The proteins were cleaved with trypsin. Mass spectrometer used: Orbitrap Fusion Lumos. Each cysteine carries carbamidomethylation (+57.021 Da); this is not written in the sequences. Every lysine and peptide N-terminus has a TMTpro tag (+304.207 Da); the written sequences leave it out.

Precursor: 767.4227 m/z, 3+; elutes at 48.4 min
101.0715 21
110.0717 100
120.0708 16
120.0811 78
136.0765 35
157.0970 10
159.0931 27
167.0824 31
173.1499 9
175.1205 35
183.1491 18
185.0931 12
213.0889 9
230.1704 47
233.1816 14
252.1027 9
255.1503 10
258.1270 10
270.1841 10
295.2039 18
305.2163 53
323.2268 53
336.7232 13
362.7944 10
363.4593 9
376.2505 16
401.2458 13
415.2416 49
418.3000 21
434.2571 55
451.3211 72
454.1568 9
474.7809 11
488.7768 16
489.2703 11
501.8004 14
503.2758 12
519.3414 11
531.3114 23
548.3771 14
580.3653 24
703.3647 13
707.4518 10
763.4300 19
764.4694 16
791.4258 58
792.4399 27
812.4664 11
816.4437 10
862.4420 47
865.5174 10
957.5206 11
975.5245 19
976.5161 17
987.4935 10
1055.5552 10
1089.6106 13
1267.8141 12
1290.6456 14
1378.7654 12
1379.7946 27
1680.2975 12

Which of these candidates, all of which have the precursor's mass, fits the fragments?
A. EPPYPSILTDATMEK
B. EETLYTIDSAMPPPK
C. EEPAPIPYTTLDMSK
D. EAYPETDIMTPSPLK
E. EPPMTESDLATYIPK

Which one? A, EPPYPSILTDATMEK.

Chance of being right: 99%
Explained peaks:
* 136.0765 = imm Y
* 305.2163 = whole tag
* 434.2571 = b1
* 451.3211 = y1
* 531.3114 = b2
* 580.3653 = y2
* 763.4300 = a4
* 791.4258 = b4
* 812.4664 = y4
* 975.5245 = b6